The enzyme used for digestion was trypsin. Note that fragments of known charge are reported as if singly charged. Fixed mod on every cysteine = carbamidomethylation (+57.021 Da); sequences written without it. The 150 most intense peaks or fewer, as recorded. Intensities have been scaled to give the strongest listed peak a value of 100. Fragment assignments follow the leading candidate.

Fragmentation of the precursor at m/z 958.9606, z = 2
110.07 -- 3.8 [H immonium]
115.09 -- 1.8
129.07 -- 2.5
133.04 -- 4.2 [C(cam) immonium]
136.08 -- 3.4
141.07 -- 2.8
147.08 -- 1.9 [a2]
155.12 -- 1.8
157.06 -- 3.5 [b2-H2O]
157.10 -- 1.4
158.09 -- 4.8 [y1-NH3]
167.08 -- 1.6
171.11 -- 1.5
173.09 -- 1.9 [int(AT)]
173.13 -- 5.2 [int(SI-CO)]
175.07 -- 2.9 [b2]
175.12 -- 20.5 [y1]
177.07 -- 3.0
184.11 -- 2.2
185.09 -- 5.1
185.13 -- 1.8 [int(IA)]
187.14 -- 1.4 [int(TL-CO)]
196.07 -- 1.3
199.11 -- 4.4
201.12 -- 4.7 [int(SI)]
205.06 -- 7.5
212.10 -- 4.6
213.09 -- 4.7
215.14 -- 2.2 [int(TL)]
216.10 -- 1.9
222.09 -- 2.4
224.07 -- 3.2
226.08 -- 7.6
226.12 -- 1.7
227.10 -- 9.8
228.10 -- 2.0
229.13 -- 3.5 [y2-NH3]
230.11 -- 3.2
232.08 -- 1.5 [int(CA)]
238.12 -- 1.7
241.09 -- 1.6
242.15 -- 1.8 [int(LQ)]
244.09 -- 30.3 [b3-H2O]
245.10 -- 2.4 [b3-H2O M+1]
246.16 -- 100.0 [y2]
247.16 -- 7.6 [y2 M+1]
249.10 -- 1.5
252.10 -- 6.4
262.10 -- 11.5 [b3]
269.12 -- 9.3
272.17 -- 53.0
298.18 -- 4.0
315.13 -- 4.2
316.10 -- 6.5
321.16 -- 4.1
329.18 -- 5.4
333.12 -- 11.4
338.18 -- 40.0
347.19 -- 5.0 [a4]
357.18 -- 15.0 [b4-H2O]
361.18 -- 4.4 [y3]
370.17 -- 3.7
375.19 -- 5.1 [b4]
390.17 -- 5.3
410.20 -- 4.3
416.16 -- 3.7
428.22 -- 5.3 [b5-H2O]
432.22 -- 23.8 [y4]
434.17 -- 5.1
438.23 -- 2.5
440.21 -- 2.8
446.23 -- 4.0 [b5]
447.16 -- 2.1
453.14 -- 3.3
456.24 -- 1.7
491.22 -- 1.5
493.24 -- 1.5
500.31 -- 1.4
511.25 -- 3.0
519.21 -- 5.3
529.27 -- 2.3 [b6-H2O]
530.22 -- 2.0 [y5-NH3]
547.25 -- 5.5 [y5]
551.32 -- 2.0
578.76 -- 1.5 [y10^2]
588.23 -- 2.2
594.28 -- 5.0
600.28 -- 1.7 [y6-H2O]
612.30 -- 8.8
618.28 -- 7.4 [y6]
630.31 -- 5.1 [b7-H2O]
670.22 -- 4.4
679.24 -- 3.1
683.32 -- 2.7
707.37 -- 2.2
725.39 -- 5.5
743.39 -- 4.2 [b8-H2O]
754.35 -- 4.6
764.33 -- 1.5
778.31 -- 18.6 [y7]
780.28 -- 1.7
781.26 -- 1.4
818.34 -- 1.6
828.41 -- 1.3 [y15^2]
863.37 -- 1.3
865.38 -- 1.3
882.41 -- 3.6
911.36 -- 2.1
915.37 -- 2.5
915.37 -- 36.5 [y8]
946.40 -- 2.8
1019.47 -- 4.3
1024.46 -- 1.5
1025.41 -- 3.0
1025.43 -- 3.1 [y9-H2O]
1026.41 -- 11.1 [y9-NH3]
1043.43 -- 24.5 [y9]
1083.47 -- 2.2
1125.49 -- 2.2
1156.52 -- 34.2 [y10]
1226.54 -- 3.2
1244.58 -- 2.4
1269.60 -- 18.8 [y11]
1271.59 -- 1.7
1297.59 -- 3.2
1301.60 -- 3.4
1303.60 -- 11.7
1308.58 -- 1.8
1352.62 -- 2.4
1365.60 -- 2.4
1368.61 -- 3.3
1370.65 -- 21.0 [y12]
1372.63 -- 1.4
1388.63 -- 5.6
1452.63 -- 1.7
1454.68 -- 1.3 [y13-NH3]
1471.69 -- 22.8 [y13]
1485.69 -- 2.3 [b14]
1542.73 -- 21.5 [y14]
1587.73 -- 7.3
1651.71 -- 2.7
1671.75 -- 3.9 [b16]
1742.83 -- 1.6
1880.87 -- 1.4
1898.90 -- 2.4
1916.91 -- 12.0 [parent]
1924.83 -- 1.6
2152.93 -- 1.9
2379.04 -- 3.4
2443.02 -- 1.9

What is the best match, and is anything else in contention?
SSSIATTLLQHCADADAR 0.99